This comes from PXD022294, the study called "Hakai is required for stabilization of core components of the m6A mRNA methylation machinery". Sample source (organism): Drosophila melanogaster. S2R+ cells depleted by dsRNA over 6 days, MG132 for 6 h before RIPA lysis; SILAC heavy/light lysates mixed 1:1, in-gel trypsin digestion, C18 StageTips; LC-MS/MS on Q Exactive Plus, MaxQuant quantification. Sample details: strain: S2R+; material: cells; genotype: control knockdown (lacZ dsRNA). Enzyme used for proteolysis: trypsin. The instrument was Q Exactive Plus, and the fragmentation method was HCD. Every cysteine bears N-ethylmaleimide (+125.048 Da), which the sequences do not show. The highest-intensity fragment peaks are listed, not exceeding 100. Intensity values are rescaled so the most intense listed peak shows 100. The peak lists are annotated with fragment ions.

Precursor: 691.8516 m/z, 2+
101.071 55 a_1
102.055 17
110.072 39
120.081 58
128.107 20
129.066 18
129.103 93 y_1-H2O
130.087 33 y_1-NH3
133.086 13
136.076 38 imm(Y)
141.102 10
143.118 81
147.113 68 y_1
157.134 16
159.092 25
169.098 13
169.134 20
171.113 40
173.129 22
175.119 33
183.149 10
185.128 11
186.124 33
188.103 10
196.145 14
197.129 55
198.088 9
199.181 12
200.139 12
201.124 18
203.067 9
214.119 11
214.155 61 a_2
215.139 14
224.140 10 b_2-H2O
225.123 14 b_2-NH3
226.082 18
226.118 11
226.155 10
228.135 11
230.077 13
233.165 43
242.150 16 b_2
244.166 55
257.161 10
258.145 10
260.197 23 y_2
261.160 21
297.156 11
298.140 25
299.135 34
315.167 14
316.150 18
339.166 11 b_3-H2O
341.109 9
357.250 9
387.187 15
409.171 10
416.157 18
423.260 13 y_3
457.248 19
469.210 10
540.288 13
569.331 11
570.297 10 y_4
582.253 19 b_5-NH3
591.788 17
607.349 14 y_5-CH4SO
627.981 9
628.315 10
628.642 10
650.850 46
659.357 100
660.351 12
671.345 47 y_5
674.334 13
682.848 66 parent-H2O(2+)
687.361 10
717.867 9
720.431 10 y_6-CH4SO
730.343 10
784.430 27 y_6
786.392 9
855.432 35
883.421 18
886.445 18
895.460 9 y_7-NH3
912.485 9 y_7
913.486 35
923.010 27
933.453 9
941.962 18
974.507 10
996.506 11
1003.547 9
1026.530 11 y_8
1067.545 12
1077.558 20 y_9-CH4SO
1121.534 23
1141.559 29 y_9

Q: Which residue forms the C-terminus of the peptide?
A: K, lysine.

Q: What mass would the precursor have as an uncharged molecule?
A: 1381.689 Da, found by subtracting 1.00728 from the m/z and multiplying the difference by 2.

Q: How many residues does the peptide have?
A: 11 residues long.

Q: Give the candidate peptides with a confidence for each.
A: QIDNQLTM(ox)YLK
Chance of being right: 0.99
Alternative assignments: n/a

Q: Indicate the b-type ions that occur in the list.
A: b2.

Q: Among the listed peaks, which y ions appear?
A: y1, y2, y3, y4, y5, y6, y7, y8 and y9.

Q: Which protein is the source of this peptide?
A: Dynein heavy chain, cytoplasmic (Dhc64C, P37276), residues 647 to 657.